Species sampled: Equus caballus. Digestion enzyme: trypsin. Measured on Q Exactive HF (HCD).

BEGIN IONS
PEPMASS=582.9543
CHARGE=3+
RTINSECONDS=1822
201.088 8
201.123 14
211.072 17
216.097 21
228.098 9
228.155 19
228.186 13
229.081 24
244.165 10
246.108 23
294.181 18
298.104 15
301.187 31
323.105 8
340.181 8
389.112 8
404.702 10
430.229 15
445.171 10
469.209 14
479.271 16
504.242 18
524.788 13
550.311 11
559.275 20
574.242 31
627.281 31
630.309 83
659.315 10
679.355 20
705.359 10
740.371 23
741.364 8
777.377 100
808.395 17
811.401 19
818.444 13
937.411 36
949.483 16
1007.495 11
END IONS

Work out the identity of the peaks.
294.181 = y_2 +FK, 627.281 = y_5 +SMD, 740.371 = y_6 +L, 811.401 = y_7 +A, 479.271 = b_4, 550.311 = b_5 +A, 679.355 = b_6 +E, 340.181 = b_6++, 808.395 = b_7 +E, 404.702 = b_7++, 1007.495 = b_9 +QA

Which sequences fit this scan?
1) RPPQAEEQALSMDFK	99%